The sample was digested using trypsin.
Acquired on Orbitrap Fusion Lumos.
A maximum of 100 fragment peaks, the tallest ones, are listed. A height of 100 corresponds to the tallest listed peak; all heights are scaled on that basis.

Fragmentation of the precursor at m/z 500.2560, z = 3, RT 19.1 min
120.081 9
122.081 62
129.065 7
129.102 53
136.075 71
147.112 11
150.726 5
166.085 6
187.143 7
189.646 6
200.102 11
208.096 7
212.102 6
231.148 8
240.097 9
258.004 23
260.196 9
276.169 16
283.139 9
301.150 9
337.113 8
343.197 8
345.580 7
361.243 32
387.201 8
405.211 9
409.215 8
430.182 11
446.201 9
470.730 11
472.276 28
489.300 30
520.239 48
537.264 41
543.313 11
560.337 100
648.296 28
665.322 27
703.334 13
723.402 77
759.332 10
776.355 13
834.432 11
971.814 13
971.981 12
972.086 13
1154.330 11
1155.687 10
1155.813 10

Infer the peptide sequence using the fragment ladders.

For precursor m/z 500.2560 and charge 3+: neutral mass 1497.746 Da.

With water plus a proton (19.018) as the starting point, the y ladder from the C-terminus reads:
y1 147.112: +128.094 = K
y2 260.196: +113.084 = L/I
y3 361.243: +101.047 = T
y4 489.300: +128.057 = Q
y5 560.337: +71.037 = A
y6 723.402: +163.065 = Y
Interval from the last y ion to the full peptide (MH+): 775.35 = a gap, left open

The b ladder begins at 1.007 (a proton) and is read from the N-terminus:
b2 276.169: +275.162 = a mass that would fit F + K
b3 405.211: +129.042 = E
b4 520.239: +115.028 = D
b5 648.296: +128.057 = Q
b6 776.355: +128.059 = Q

The steps fix <gap 275.162>EDQQYAQTLK, where a mass stands for residues that they leave open. Each L may be isoleucine.

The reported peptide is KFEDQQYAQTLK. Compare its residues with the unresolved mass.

- KF: calculated 275.163, observed 275.162
Whole peptide: calculated 1497.746 Da, measured 1497.746.

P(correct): 99%
Annotation:
imm(F): 120.08
y1-H2O: 129.10
imm(Y): 136.08
y1: 147.11
AQ internal: 200.10
y2: 260.20
b2: 276.17
AQT-H2O internal: 283.14
AQT internal: 301.15
QTL internal: 343.20
y3: 361.24
b3-H2O: 387.20
b3: 405.21
y4-NH3: 472.28
y4: 489.30
b4: 520.24
y5-NH3: 543.31
y5: 560.34
b5: 648.30
y6: 723.40
b6-NH3: 759.33
b6: 776.36
y7-NH3: 834.43